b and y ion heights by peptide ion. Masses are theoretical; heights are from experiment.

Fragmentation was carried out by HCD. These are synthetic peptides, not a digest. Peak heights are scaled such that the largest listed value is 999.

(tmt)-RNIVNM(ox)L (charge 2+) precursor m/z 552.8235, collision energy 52
132.102 / 363 <y1>; 356.737 / 772 <b4++>; 386.271 / 818 <b1>; 413.758 / 999 <b5++>; 500.314 / 999 <b2>; 613.398 / 726 <b3>;
712.467 / 409 <b4>; 826.510 / 409 <b5>

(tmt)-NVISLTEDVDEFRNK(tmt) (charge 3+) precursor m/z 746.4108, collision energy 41
323.714 / 10 <y3++>; 344.213 / 999 <b1>; 376.276 / 400 <y1>; 397.248 / 549 <y4++>; 443.282 / 879 <b2>; 461.769 / 749 <y5++>;
490.319 / 410 <y2>; 519.282 / 70 <y6++>; 556.366 / 609 <b3>; 568.817 / 659 <y7++>; 626.330 / 120 <y8++>; 643.398 / 609 <b4>;
646.420 / 10 <y3>; 690.852 / 20 <y9++>; 741.375 / 110 <y10++>; 756.482 / 220 <b5>; 793.488 / 120 <y4>; 797.917 / 70 <y11++>;
841.433 / 220 <y12++>; 857.529 / 150 <b6>; 874.457 / 20 <b13++>; 897.975 / 150 <y13++>; 922.531 / 200 <y5>; 947.510 / 60 <y14++>;
986.572 / 70 <b7>; 1037.558 / 90 <y6>; 1101.599 / 300 <b8>; 1136.626 / 150 <y7>; 1251.653 / 90 <y8>; 1315.694 / 100 <b10>;
1380.696 / 70 <y9>; 1444.737 / 20 <b11>; 1481.743 / 170 <y10>; 1594.827 / 80 <y11>; 1681.859 / 130 <y12>; 1794.943 / 30 <y13>

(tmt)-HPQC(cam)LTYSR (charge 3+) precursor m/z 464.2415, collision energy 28
175.119 / 90 <y1>; 184.118 / 30 <b1++>; 296.674 / 320 <b3++>; 367.229 / 969 <b1>; 376.689 / 350 <b4++>; 400.192 / 40 <y6++>;
425.214 / 120 <y3>; 433.231 / 90 <b5++>; 512.748 / 999 <y8++>; 526.262 / 360 <y4>; 592.340 / 90 <b3>; 639.346 / 270 <y5>;
799.377 / 460 <y6>; 927.435 / 50 <y7>

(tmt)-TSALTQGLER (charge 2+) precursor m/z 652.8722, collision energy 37
175.119 / 999 <y1>; 304.162 / 64 <y2>; 331.218 / 290 <b1>; 417.246 / 64 <y3>; 418.250 / 226 <b2>; 474.267 / 129 <y4>;
489.287 / 451 <b3>; 602.371 / 580 <b4>; 703.419 / 387 <b5>; 816.457 / 193 <y7>; 831.477 / 226 <b6>; 887.495 / 226 <y8>;
888.499 / 644 <b7>; 974.527 / 548 <y9>; 1001.583 / 193 <b8>; 1130.625 / 290 <b9>

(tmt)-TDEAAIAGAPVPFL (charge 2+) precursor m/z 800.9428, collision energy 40
132.102 / 10 <y1>; 279.170 / 360 <y2>; 331.218 / 40 <b1>; 376.223 / 370 <y3>; 446.245 / 210 <b2>; 575.287 / 190 <b3>;
646.325 / 360 <b4>; 717.362 / 999 <b5>; 830.446 / 410 <b6>; 901.483 / 220 <b7>; 958.504 / 380 <b8>; 1029.541 / 270 <b9>;
1126.594 / 20 <b10>; 1225.663 / 10 <b11>

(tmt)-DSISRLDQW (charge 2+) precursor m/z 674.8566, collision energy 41
205.097 / 80 <y1>; 333.156 / 20 <y2>; 345.197 / 330 <b1>; 394.727 / 300 <b5++>; 432.229 / 420 <b2>; 451.269 / 50 <b6++>;
508.782 / 999 <b7++>; 545.313 / 509 <b3>; 572.812 / 80 <b8++>; 632.345 / 220 <b4>; 717.368 / 20 <y5>; 788.446 / 40 <b5>;
804.400 / 40 <y6>; 901.530 / 10 <b6>; 917.484 / 30 <y7>; 1004.516 / 350 <y8>; 1016.557 / 30 <b7>